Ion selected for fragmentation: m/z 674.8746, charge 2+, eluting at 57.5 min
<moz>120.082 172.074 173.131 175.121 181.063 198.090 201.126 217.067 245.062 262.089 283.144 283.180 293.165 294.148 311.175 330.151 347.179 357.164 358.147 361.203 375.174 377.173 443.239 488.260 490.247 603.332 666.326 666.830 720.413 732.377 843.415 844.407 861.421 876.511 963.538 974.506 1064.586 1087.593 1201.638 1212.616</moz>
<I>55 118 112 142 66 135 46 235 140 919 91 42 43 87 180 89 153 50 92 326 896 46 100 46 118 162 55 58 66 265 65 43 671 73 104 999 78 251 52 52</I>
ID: GNLTSGVVELFGR (prob. 90%)
Modifications: none | Molecular formula: C59H97N17O19 | Explained intensity: 15% | Backbone bonds with an ion: 6 of 12 | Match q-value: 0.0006 | Species: Carnobacterium maltaromaticum | Measured neutral mass: 1347.735 Da | Termini: one end was not made by the enzyme
Peak annotations: imm F = 120.082 | b2 = 172.074 | y1 = 175.121 | y3-H2O = 361.203 | y5-H2O = 603.332 | y6 = 720.413 | y8 = 876.511 | y9 = 963.538 | y10 = 1064.586

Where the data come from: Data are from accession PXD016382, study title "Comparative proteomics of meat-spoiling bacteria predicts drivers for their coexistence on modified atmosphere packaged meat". Recorded for this sample: material: bacterial cells; medium: meat simulation medium; time: exponential growth phase. Peptides were generated by digestion with trypsin. Recorded with HCD fragmentation (instrument: Q Exactive HF-X).